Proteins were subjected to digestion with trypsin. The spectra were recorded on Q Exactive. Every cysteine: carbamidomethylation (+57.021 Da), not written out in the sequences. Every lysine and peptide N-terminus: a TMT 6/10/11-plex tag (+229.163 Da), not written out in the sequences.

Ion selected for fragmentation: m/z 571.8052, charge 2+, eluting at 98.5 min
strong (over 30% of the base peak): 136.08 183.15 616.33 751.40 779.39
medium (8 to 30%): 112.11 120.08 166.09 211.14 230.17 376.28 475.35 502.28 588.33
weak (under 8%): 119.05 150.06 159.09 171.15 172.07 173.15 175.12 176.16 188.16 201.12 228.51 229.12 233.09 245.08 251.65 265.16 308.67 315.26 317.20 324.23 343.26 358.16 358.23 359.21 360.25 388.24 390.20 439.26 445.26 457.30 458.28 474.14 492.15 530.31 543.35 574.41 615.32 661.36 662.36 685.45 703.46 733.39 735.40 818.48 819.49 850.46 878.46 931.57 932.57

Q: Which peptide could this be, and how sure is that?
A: SAGGNYVVF
Estimated probability: 0.99

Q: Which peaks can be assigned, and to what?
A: 166.09 [y1+ +F] | 265.16 [y2+ +V] | 317.20 [b1+ +S] | 388.24 [b2+ +A] | 445.26 [b3+ +G] | 502.28 [b4+ +G] | 616.33 [b5+ +N] | 779.39 [b6+ +Y] | 878.46 [b7+ +V] | 360.25 [a2+] | 588.33 [a5+] | 751.40 [a6+] | 850.46 [a7+] | 172.07 [int GN] | 120.08 [imm(F)] | 136.08 [imm(Y)] | 230.17 [whole tag]

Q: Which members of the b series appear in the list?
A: b1, b2, b3, b4, b5, b6 and b7.

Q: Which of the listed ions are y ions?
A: y1 and y2.